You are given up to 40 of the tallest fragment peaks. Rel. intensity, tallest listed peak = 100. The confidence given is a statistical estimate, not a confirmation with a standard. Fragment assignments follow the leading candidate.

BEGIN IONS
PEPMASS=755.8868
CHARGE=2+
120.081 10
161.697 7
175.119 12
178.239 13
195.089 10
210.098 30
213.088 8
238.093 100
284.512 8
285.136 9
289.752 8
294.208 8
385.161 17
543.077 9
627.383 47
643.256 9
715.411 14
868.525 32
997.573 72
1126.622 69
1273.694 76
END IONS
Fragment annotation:
  120.08 immonium F
  175.12 y1
  210.10 a2
  238.09 b2
  285.14 HF internal
  385.16 b3
  627.38 y5
  643.26 b5
  868.53 y7
  997.57 y8
  1126.62 y9
  1273.69 y10
Potential peptides:
- (+43.01)-GHFEELQPLLER | good, 85%
- none of these | speculative, 15%
PTMs: carbamylation on the N-terminus; Molecular formula: C67H103N19O21; Monoisotopic mass: 1509.7576 Da; Intensity explained: 85%; Cleavages seen: 6 of 11; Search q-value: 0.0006; Organism: Trichoplusia ni; Neutral mass: 1509.759 Da; Order not fixed by the main ion series: G1-H2, L6-Q7, P8-E11

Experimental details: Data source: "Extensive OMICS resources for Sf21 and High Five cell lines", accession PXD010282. Species listed for the study: Spodoptera frugiperda and Trichoplusia ni. Conditions of this sample: strain: High Five; material: cells; extract: tryptic peptides, high pH reversed-phase prefractionated; method: MaxQuant Andromeda peak list, HCD FTMS. For digestion, trypsin was used. Peaks come from MaxQuant's processed lists, in which most multiply charged fragments are given as 1+.